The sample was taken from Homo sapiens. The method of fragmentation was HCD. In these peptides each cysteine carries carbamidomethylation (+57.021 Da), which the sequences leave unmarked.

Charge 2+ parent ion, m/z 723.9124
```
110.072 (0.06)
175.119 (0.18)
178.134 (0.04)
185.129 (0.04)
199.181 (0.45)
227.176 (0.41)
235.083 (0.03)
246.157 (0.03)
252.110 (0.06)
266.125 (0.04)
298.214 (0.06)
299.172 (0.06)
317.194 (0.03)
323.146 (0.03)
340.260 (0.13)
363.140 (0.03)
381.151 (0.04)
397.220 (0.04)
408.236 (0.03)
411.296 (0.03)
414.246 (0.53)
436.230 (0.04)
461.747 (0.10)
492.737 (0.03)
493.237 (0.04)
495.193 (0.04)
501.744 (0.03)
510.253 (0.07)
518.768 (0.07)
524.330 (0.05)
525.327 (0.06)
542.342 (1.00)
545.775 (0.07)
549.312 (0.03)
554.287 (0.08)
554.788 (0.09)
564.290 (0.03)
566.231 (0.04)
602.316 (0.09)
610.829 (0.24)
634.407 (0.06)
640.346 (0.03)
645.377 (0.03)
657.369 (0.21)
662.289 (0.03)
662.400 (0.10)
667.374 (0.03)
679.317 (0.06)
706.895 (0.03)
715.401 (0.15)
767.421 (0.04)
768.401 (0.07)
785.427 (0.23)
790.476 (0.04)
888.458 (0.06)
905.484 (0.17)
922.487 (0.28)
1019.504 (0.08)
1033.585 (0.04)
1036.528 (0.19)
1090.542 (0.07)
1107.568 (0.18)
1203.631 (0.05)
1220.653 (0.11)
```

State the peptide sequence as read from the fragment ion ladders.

Precursor (2+) at m/z 723.9124: neutral mass 1445.810 Da.

The y series is read from the C-terminus and starts from water plus a proton (19.018):
y1 175.119: +156.101 = R
y2 246.157: +71.038 = A
y3 317.194: +71.037 = A
y4 414.246: +97.052 = P
y5 542.342: +128.096 = K
y6 657.369: +115.027 = D
y7 785.427: +128.058 = Q
y8 922.487: +137.060 = H
y9 1036.528: +114.041 = N
y10 1107.568: +71.040 = A
y11 1220.653: +113.085 = L/I
Mass difference, last y ion to MH+: 226.16 = perhaps L/I + L/I

Reading the b ions from the N-terminus, with a proton (1.007) as the start:
b2 227.176: +226.169 = perhaps L/I + L/I
b3 340.260: +113.084 = L/I
b4 411.296: +71.036 = A
b6 662.400: +251.104 = maybe H + N; order not shown
b8 905.484: +243.084 = maybe D + Q, or E + N, or G + W; order not shown
b9 1033.585: +128.101 = K

These steps get as far as [226.169]LANHQDKPAAR, leaving the gaps open. Read L as L or I.

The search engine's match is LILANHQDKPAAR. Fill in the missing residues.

226.169 = LI (calculated 226.168)
Peptide mass: 1445.810 Da (calculated).

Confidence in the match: almost certain, 99%
Fragment ions: immonium H at 110.072, y1 at 175.119, internal LA at 185.129, a2 at 199.181, b2 at 227.176, y2 at 246.157, internal NH at 252.110, internal HQ at 266.125, internal ILA at 298.214, internal LAN at 299.172, y3 at 317.194, internal ANH at 323.146, b3 at 340.260, internal HQD at 381.151, y4-17 at 397.220, b4 at 411.296, y4 at 414.246, internal LANH at 436.230, y8^2 at 461.747, internal NHQD at 495.193, y9-17^2 at 510.253, y9^2 at 518.768, y5 at 542.342, y10-17^2 at 545.775, y10^2 at 554.287, y10^2 13C at 554.788, y11-17^2 at 602.316, y11^2 at 610.829, a6 at 634.407, y6-17 at 640.346, b6-17 at 645.377, y6 at 657.369, b6 at 662.400, y12^2 at 667.374, precursor-17^2 at 715.401, y7-18 at 767.421, y7-17 at 768.401, y7 at 785.427, b8-17 at 888.458, b8 at 905.484, y8 at 922.487, y9-17 at 1019.504, b9 at 1033.585, y9 at 1036.528, y10-17 at 1090.542, y10 at 1107.568, y11-17 at 1203.631, y11 at 1220.653